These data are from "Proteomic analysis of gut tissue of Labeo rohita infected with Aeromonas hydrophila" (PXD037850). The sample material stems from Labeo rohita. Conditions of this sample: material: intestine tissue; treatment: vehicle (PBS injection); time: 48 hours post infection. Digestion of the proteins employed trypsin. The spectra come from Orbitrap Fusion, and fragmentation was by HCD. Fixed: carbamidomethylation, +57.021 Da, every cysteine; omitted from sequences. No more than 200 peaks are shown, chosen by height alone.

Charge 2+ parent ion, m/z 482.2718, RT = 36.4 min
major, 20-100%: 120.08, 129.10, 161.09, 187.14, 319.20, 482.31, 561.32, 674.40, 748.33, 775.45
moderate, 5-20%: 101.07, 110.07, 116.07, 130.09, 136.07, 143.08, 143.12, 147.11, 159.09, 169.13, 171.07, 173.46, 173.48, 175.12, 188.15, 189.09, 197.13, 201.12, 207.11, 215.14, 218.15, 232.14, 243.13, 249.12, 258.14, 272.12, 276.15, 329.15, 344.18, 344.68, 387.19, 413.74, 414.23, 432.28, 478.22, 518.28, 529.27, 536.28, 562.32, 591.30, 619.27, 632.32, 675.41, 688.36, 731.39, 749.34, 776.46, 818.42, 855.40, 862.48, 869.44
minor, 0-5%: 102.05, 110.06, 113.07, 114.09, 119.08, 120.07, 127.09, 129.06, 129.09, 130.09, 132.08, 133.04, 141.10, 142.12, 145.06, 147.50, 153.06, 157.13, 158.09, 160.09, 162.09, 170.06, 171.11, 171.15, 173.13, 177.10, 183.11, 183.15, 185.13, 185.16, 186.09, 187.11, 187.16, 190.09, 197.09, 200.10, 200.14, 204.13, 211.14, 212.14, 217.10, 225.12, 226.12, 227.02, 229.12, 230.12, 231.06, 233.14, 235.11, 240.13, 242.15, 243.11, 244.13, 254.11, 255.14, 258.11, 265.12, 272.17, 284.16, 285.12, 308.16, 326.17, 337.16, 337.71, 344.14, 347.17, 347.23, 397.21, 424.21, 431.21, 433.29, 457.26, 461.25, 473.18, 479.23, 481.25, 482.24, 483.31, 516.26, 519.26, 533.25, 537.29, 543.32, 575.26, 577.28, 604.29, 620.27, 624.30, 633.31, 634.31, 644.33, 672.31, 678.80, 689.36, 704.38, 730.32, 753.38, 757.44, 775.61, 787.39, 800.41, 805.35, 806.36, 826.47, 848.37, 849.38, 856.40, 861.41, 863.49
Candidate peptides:
1. TSTLEITAK	very high, 99%
PTMs: none | Elemental formula: C41H74N10O16 | Theoretical neutral mass: 962.5284 Da | Error: +0.6 ppm | Share of listed intensity explained: 29% | Neutral mass: 962.529 Da
Fragment matches:
Imm-E 102.05
y(1)-H2O+ 129.10
y(1)-NH3+ 130.09
y(1)+ 147.11
a(2)+ 161.09
a(2)+ iso1 162.09
b(2)-H2O+ 171.07
b(2)+ 189.09
y(2)-H2O+ 200.14
y(2)-NH3+ 201.12
y(2)+ 218.15
b(3)-H2O+ 272.12
y(3)+ 319.20
internal TLE-H2O 326.17
internal TLE 344.18
internal STLE 431.21
y(4)+ 432.28
internal TLEI 457.26
y(5)+ 561.32
y(5)+ iso1 562.32
y(6)+ 674.40
y(6)+ iso1 675.41
y(7)-H2O+ 757.44
y(7)+ 775.45
y(7)+ iso1 776.46
y(8)+ 862.48
y(8)+ iso1 863.49